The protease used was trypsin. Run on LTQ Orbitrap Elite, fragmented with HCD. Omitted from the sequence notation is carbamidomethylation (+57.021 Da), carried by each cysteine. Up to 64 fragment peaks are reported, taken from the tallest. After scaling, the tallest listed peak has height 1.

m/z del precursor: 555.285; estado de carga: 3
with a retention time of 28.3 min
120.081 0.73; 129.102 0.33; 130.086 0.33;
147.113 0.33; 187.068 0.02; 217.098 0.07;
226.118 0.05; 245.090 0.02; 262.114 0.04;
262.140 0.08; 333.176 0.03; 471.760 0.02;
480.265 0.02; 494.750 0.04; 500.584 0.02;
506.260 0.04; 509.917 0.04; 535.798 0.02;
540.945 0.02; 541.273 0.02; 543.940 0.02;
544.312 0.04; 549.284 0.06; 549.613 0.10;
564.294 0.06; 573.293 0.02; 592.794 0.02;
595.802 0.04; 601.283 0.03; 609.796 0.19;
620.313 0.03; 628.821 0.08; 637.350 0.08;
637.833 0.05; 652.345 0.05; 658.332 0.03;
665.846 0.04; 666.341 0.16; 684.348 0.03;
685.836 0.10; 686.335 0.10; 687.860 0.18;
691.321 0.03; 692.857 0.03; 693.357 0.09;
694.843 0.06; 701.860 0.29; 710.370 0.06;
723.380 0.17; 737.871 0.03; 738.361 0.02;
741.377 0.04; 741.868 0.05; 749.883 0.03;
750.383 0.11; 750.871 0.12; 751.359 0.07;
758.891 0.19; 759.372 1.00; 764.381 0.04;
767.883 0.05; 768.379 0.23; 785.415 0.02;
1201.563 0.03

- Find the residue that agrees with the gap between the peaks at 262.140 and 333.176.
  Observed difference: 71.036. Matching residue: alanine (A). Residue mass: 71.037.

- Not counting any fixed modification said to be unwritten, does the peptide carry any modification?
  No.

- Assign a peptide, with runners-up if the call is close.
  FNEGERVRTELADK
Estimated confidence: near certain
Other candidates: -

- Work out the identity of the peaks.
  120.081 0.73 [F immonium]; 129.102 0.33 [y1-H2O]; 130.086 0.33 [y1-NH3];
147.113 0.33 [y1]; 187.068 0.02 [?]; 217.098 0.07 [?];
226.118 0.05 [?]; 245.090 0.02 [b2-NH3]; 262.114 0.04 [b2];
262.140 0.08 [y2]; 333.176 0.03 [y3]; 471.760 0.02 [?];
480.265 0.02 [?]; 494.750 0.04 [b8++]; 500.584 0.02 [?];
506.260 0.04 [y13+++]; 509.917 0.04 [?]; 535.798 0.02 [y9-NH3++];
540.945 0.02 [?]; 541.273 0.02 [?]; 543.940 0.02 [?];
544.312 0.04 [y9++]; 549.284 0.06 [p-H2O+++]; 549.613 0.10 [p-NH3+++];
564.294 0.06 [?]; 573.293 0.02 [?]; 592.794 0.02 [?];
595.802 0.04 [?]; 601.283 0.03 [b10-NH3++]; 609.796 0.19 [b10++];
620.313 0.03 [?]; 628.821 0.08 [?]; 637.350 0.08 [y11++];
637.833 0.05 [?]; 652.345 0.05 [?]; 658.332 0.03 [y6-H2O];
665.846 0.04 [?]; 666.341 0.16 [b11++]; 684.348 0.03 [?];
685.836 0.10 [?]; 686.335 0.10 [?]; 687.860 0.18 [?];
691.321 0.03 [?]; 692.857 0.03 [b12-H2O++]; 693.357 0.09 [?];
694.843 0.06 [?]; 701.860 0.29 [b12++]; 710.370 0.06 [?];
723.380 0.17 [?]; 737.871 0.03 [?]; 738.361 0.02 [?];
741.377 0.04 [?]; 741.868 0.05 [?]; 749.883 0.03 [y13-H2O++];
750.383 0.11 [y13-NH3++]; 750.871 0.12 [?]; 751.359 0.07 [?];
758.891 0.19 [y13++]; 759.372 1.00 [b13++]; 764.381 0.04 [?];
767.883 0.05 [?]; 768.379 0.23 [?]; 785.415 0.02 [?];
1201.563 0.03 [b10-NH3]